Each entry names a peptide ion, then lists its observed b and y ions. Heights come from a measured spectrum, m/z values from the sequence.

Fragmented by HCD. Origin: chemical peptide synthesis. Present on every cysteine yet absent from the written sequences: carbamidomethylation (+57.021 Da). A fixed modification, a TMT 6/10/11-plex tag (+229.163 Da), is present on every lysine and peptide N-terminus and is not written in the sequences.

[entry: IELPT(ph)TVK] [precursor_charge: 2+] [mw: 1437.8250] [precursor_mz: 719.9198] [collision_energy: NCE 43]
MZ|Rel. Int.|Annotation
343.254|32|b1
376.276|42|y1
472.297|100|b2
475.344|12|y2
576.392|12|y3
585.381|30|b3
682.434|1|b4

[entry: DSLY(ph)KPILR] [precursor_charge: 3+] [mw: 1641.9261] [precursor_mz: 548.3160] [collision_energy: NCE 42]
MZ|Rel. Int.|Annotation
175.119|100|y1
288.203|32|y2
345.197|38|b1
401.287|2|y3
428.303|3|y5^2
432.229|15|b2
498.340|26|y4
545.313|19|b3
549.817|3|y6^2
573.304|48|b5^2
606.359|3|y7^2
621.830|8|b6^2
649.875|16|y8^2
678.372|15|b7^2
734.914|14|b8^2
788.343|8|b4
1098.627|2|y6

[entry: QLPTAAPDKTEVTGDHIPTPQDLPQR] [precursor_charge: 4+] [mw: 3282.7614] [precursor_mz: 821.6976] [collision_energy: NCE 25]
MZ|Rel. Int.|Annotation
358.229|2|b1
400.230|2|y3
427.230|13|y7^2
471.313|4|b2
477.754|1|y8^2
513.314|10|y4
526.280|14|y9^2
582.822|4|y10^2
628.341|1|y5
651.352|1|y11^2
707.384|100|b16^3
740.450|2|b5
741.440|1|b10^2
745.079|65|b17^3
754.408|2|y18^3
756.400|1|y6
777.430|2|b18^3
805.961|3|b11^2
811.113|5|b19^3
825.101|1|y20^3
853.453|12|y7
855.496|5|b12^2
906.019|2|b13^2
924.492|8|b22^3
934.530|1|b14^2
938.493|2|y24^3
954.500|3|y8
962.187|2|b23^3
992.044|29|b15^2
1023.567|2|b8
1051.553|89|y9
1060.573|17|b16^2
1117.115|13|b17^2
1164.637|2|y10
1165.641|1|b18^2

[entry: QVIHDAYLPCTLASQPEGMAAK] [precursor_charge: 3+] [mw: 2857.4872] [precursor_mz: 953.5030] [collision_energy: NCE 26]
MZ|Rel. Int.|Annotation
376.276|17|y1
466.757|17|y7^2
528.787|17|b7^2
585.329|8|b8^2
706.412|8|y5
764.395|8|b11^2
820.937|8|b12^2
845.429|8|y14^2
856.456|17|b13^2
899.972|17|b14^2
932.507|100|y7
964.001|8|b15^2
1056.568|8|b7
1147.598|17|y9
1169.652|25|b8